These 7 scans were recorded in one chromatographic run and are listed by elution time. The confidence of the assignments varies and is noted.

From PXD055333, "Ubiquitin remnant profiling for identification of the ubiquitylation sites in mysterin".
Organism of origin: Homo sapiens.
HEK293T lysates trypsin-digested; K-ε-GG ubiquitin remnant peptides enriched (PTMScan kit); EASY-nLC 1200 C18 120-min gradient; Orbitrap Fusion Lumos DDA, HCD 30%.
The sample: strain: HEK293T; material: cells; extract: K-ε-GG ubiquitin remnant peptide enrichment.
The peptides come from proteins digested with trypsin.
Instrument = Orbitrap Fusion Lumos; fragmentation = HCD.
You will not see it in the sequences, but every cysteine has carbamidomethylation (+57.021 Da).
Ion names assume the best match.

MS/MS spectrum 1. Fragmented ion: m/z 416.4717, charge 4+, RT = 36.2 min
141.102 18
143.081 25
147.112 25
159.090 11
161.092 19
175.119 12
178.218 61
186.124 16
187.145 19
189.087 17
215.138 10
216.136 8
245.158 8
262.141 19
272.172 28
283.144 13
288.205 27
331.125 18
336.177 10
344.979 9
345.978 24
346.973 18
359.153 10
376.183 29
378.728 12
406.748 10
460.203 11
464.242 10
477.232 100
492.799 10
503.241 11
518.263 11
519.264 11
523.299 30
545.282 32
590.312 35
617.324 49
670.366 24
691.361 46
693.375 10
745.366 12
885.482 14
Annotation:
  147.112 y1
  262.141 y2
  376.183 y3
  477.232 y4
  590.312 y5
  691.361 y6
  189.087 b2
  503.241 b5
  359.153 y3-NH3
  460.203 y4-NH3
  161.092 a2
  331.125 internal TND
Top candidate: STGKENK[GG]ITITNDK
Confidence in the match: 0.80
Lower-ranked matches: STGK[GG]ENKITITNDK, 0.15
Positional isomers that this scan does not fully resolve.

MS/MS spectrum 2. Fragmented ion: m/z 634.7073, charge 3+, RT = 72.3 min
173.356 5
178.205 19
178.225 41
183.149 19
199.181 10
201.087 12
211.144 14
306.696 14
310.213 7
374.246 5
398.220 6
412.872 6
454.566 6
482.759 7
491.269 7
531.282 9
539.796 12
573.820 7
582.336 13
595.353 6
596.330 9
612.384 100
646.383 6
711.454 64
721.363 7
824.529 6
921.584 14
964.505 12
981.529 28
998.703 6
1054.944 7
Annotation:
  612.384 y5
  306.696 y5^2
  711.454 y6
  921.584 y8
  398.220 b3
  981.529 b8
  491.269 b8^2
  539.796 b9^2
  595.353 y5-NH3
  964.505 b8-NH3
  482.759 b8-NH3^2
  531.282 b9-NH3^2
  183.149 internal PI-CO
  211.144 internal PI
  310.213 internal PIV
Top candidate: FLHGK[GG]LGNPIVPLNIR
Confidence in the match: 0.90
Bond coverage: 5 of 15
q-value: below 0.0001
From protein: DNA-dependent protein kinase catalytic subunit (PRKDC, P78527)

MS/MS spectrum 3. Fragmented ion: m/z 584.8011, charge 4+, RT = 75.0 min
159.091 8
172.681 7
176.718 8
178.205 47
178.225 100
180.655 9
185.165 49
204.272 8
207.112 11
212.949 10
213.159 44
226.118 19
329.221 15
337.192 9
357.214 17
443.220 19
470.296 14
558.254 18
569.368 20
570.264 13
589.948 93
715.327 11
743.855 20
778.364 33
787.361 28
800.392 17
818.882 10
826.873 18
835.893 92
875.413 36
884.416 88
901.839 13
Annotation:
  443.220 y3
  558.254 y4
  800.392 y5
  715.327 y10^2
  743.855 y11^2
  787.361 y12^2
  835.893 y13^2
  884.416 y14^2
  589.948 y14^3
  213.159 b2
  569.368 b6
  570.264 y8-NH3^2
  778.364 y12-H2O^2
  826.873 y13-H2O^2
  875.413 y14-H2O^2
  185.165 a2
  357.214 internal LVSG
  159.091 immonium W
Top candidate: VLVSGLPPSGSWQDLK[GG]DHMR
Confidence in the match: 0.90
Bond coverage: 9 of 19
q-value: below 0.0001
From protein: Serine/arginine-rich splicing factor 9 (SRSF9, Q13242)

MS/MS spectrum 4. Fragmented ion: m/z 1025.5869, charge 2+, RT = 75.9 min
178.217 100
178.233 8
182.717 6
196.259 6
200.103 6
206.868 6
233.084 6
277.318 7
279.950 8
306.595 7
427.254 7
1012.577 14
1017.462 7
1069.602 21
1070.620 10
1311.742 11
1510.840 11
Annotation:
  1012.577 y9
  1069.602 y10
  1311.742 y11
  1510.840 y13
  427.254 internal LLEA
Top candidate: ALLLEAQK[GG]GPVSLQEAIR
Confidence in the match: 0.60
Lower-ranked matches: none of these, 0.40

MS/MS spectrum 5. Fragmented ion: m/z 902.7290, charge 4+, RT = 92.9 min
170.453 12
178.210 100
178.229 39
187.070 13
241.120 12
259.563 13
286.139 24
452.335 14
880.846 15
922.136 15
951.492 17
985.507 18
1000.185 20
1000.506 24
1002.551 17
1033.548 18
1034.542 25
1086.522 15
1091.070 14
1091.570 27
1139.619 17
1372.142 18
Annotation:
  985.507 y17^2
  1091.070 y19^2
  187.070 b2
  286.139 b3
  1091.570 y19^2+i
Top candidate: DAVLLVFANKQDLPNAM[Oxidation]NAAEITDK[GG]LGLHSLR
Confidence in the match: 0.45
Lower-ranked matches: DAVLLVFANK[GG]QDLPNAM[Oxidation]NAAEITDKLGLHSLR, 0.15; none of these, 0.40
Positional isomers that this scan does not fully resolve.

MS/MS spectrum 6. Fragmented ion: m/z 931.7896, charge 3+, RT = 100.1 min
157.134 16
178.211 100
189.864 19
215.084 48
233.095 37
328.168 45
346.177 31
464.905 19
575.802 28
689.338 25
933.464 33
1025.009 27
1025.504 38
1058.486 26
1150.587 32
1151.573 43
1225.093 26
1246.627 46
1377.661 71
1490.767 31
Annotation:
  933.464 y9
  1246.627 y11
  1377.661 y12
  689.338 y12^2
  1490.767 y13
  233.095 b2
  346.177 b3
  215.084 b2-H2O
  328.168 b3-H2O
Top candidate: MTLADDVTLDDLIMAK[GG]DDLSGADIK
Confidence in the match: 0.85
Lower-ranked matches: none of these, 0.15
Bond coverage: 6 of 24
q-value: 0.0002
From protein: 26S proteasome regulatory subunit 4 (PSMC1, P62191)

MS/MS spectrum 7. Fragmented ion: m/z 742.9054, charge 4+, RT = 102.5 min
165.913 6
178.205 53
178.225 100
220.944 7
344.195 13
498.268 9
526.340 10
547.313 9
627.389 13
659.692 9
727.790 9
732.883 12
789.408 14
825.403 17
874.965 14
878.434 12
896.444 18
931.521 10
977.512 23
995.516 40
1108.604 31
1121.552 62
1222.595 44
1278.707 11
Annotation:
  547.313 y5
  825.403 y7
  1121.552 y10
  1222.595 y11
  732.883 y12^2
  789.408 y13^2
  896.444 b9
  995.516 b10
  498.268 b10^2
  1108.604 b11
  1278.707 b13
  878.434 b9-H2O
  977.512 b10-H2O
  344.195 internal K[GG]T
  526.340 internal GLLK[GG]
Top candidate: SALSGHLETVILGLLK[GG]TPAQYDASELK
Confidence in the match: 0.90
Bond coverage: 10 of 26
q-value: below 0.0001